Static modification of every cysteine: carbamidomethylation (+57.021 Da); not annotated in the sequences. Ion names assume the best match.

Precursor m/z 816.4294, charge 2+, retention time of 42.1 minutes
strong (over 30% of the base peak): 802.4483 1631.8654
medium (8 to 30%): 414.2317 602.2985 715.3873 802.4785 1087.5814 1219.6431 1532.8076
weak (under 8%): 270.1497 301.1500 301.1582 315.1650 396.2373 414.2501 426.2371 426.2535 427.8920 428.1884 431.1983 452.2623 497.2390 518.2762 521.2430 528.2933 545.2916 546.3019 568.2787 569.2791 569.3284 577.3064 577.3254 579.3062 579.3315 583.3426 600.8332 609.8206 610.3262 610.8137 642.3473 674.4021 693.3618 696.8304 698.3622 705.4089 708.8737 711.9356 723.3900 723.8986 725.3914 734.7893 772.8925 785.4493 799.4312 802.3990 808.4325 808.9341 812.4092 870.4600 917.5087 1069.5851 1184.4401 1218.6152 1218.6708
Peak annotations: y5 (577.3064), y7 +PK (802.4483), y10 +GID (1087.5814), y11 +M (1218.6152), y11++ (609.8206), y13++ +NI (723.3900), y14 +S (1532.8076), b3 +VSN (301.1500), b4 +I (414.2317), b6 +MG (602.2985), b7 +I (715.3873), y3-H2O (315.1650), y10-H2O (1069.5851), b7-NH3 (698.3622), b8-H2O (812.4092), y11++ 13C (610.3262)
Best hit: VSNIMGIDPKPFDAK (almost certain)
PTMs: none
Formula: C73H118N18O22S
Precursor error: +3.3 ppm
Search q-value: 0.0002
Neutral mass: 1630.844 Da
Residues whose order the peaks leave open: P9-K10, P11-K15

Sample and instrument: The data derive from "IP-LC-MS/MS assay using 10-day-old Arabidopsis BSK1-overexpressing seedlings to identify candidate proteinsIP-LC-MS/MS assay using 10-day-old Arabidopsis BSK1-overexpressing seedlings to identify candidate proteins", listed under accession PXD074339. Species sampled: Arabidopsis thaliana. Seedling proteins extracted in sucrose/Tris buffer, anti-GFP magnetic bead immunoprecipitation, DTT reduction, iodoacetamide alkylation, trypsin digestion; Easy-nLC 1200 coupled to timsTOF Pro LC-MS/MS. Conditions of this sample: material: seedlings; time: 10 days; extract: anti-GFP immunoprecipitation. Protease: trypsin. MS2 spectra: CID, acquired on timsTOF Pro.